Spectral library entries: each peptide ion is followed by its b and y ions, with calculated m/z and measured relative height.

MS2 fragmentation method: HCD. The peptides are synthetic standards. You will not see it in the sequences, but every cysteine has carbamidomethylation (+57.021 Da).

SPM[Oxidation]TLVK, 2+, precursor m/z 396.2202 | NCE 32
147.113 50 y1
185.092 15 b2
246.181 18 y2
332.127 1 b3
352.704 100 y6(2+)
359.265 8 y3
433.175 8 b4
460.313 20 y4
546.259 5 b5
607.348 28 y5
704.401 10 y6

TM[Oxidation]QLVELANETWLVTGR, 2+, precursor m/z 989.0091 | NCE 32
175.119 10 y1
232.140 18 y2
249.090 57 b2
333.188 49 y3
377.149 91 b3
432.257 29 y4
490.233 55 b4
545.341 21 y5
589.301 13 b5
718.344 11 b6
731.420 19 y6
831.428 4 b7
832.468 27 y7
902.465 3 b8
961.510 15 y8
1075.553 50 y9
1145.551 2 b10
1146.590 82 y10
1259.674 55 y11
1388.717 100 y12
1487.785 65 y13
1600.869 19 y14
1728.928 9 y15

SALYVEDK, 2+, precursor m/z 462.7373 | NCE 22
147.113 5 y1
159.076 63 b2
262.140 9 y2
272.160 39 b3
383.703 51 y6(2+)
391.182 9 y3
419.221 6 y7(2+)
435.224 8 b4
490.251 46 y4
534.292 2 b5
653.314 93 y5
766.398 100 y6
837.435 5 y7

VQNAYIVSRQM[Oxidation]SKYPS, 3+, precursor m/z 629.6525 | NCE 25
106.050 1 y1
203.103 20 y2
228.134 46 b2
342.177 9 b3
366.166 8 y3
413.214 8 b4
494.261 1 y4
506.748 2 y8(2+)
550.264 7 y9(2+)
576.278 2 b5
581.293 1 y5
599.798 15 y10(2+)
656.340 20 y11(2+)
689.362 1 b6
728.328 1 y6
737.872 31 y12(2+)
761.396 1 b13(2+)
773.390 20 y13(2+)
788.430 1 b7
830.412 100 y14(2+)
842.927 4 b14(2+)
856.387 1 y7
894.441 9 y15(2+)
1099.520 1 y9
1198.589 1 y10

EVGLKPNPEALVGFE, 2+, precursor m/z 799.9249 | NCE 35
148.060 98 y1
229.118 34 b2
286.140 39 b3
295.129 100 y2
352.150 20 y3
399.224 19 b4
418.237 4 b8(2+)
451.219 15 y4
482.759 33 b9(2+)
518.277 29 b10(2+)
527.319 11 b5
564.303 3 y5
574.819 3 b11(2+)
624.372 5 b6
735.404 4 y14(2+)
738.414 27 b7
835.467 4 b8
964.510 13 b9
1035.547 81 b10
1148.631 27 b11
1200.626 2 y11
1247.699 3 b12
1304.721 4 b13

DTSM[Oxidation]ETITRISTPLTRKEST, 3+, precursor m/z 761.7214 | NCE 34
120.066 11 y1
207.098 6 y2
217.082 40 b2
304.114 9 b3
417.738 2 y7(2+)
451.149 7 b4
464.235 7 y4
466.264 63 y8(2+)
516.788 7 y9(2+)
526.240 8 b9(2+)
560.304 2 y10(2+)
580.192 5 b5
620.336 10 y5
626.298 2 b11(2+)
681.240 2 b6
694.896 19 y12(2+)
721.384 23 y6
745.420 48 y13(2+)
801.962 52 y14(2+)
834.468 20 y7
852.486 96 y15(2+)
917.007 100 y16(2+)
931.521 84 y8
990.525 21 y17(2+)
1032.568 12 y9
1034.041 21 y18(2+)
1119.600 15 y10
1164.557 2 b10
1232.684 5 y11

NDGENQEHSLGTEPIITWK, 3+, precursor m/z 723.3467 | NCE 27
147.113 8 y1
230.077 63 b2
287.099 9 b3
333.192 15 y2
379.234 38 y6(2+)
416.141 9 b4
434.240 30 y3
462.676 1 b8(2+)
506.192 6 b9(2+)
530.184 2 b5
547.324 16 y4
562.734 2 b10(2+)
591.245 2 b11(2+)
641.768 2 b12(2+)
658.243 1 b6
660.408 5 y5
691.377 11 y12(2+)
754.816 2 b14(2+)
755.899 6 y13(2+)
757.461 90 y6
819.928 8 y14(2+)
876.949 36 y15(2+)
886.503 12 y7
941.471 13 y16(2+)
969.981 100 y17(2+)
987.551 10 y8
1027.495 24 y18(2+)
1044.572 34 y9
1124.460 2 b10
1157.656 6 y10
1181.482 2 b11
1244.688 9 y11
1381.747 3 y12
1411.572 2 b13

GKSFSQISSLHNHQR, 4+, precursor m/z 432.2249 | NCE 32
175.119 8 y1
186.124 8 b2
220.622 1 y3(2+)
254.132 1 b5(2+)
273.156 2 b3
277.643 2 y4(2+)
297.823 1 y7(3+)
303.178 8 y2
318.161 1 b6(2+)
326.834 3 y8(3+)
346.173 32 y5(2+)
364.528 1 y9(3+)
402.715 12 y6(2+)
407.215 1 y10(3+)
418.219 1 b8(2+)
420.224 7 b4
440.236 12 y3
446.231 23 y7(2+)
489.747 100 y8(2+)
507.256 5 b5
546.289 24 y9(2+)
554.279 26 y4
610.318 1 y10(2+)
635.315 12 b6
653.834 2 y11(2+)
691.338 15 y5
748.399 1 b7
804.422 2 y6
891.454 2 y7
978.486 2 y8

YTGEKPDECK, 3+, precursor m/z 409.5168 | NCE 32
147.113 17 y1
265.118 4 b2
307.143 36 y2
324.637 6 y5(2+)
388.684 16 y6(2+)
436.186 15 y3
453.205 3 y7(2+)
481.716 29 y8(2+)
532.240 32 y9(2+)
551.213 14 y4
648.266 100 y5
776.361 13 y6
905.403 3 y7
962.425 3 y8

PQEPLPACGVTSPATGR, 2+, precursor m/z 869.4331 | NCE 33
175.119 7 y1
226.119 73 b2
232.140 5 y2
333.188 3 y3
355.161 82 b3
404.225 1 y4
423.227 2 y9(2+)
452.214 13 b4
501.278 17 y5
565.298 16 b5
587.288 33 y12(2+)
588.310 7 y6
643.830 4 y13(2+)
662.351 1 b6
689.358 16 y7
692.356 7 y14(2+)
733.388 2 b7
756.877 2 y15(2+)
788.426 4 y8
845.448 18 y9
893.419 1 b8
1005.478 18 y10
1076.515 8 y11
1173.568 100 y12
1286.652 7 y13
1383.705 68 y14
1512.748 16 y15